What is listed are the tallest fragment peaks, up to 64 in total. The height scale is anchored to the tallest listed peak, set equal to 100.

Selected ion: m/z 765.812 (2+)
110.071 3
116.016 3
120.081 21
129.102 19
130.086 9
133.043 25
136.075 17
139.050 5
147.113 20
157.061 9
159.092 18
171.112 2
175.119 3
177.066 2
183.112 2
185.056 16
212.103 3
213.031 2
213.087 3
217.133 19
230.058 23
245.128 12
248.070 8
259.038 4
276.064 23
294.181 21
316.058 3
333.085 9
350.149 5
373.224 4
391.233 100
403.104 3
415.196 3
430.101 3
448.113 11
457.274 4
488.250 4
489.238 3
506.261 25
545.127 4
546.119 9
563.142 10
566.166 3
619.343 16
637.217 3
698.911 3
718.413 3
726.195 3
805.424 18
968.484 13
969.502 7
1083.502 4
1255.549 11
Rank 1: C[Carbamidomethyl]DGDDYWIDPFK (99%)
Modifications: carbamidomethylation on C1; Elemental formula: C69H91N15O23S; Calculated mass: 1529.6133 Da; Explained intensity: 80%; Bonds covered: 10 of 11; Order not shown by the fragments: C1-D2
Fragment ions:
147.113: y1
294.181: y2
391.233: y3
506.261: y4
619.343: y5
805.424: y6
968.484: y7
1083.502: y8
1255.549: y10
276.064: b2
333.085: b3
448.113: b4
563.142: b5
726.195: b6
129.102: y1-H2O
130.086: y1-NH3
373.224: y3-H2O
488.250: y4-H2O
489.238: y4-NH3
430.101: b4-H2O
545.127: b5-H2O
133.043: a1
248.070: a2
213.087: int DP
217.133: int PF-CO
245.128: int PF
350.149: int YW
415.196: int WID
120.081: imm(F)
136.075: imm(Y)
159.092: imm(W)

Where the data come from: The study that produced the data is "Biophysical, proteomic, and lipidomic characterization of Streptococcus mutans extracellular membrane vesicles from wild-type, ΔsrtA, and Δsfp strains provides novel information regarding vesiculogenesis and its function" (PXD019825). Derived from Streptococcus mutans serotype C. Sample conditions: material: cytoplasmic membrane; medium: Terleckyj defined medium; genotype: srtA deletion. The proteins were cleaved with trypsin. What were the spectra measured on? Q Exactive HF.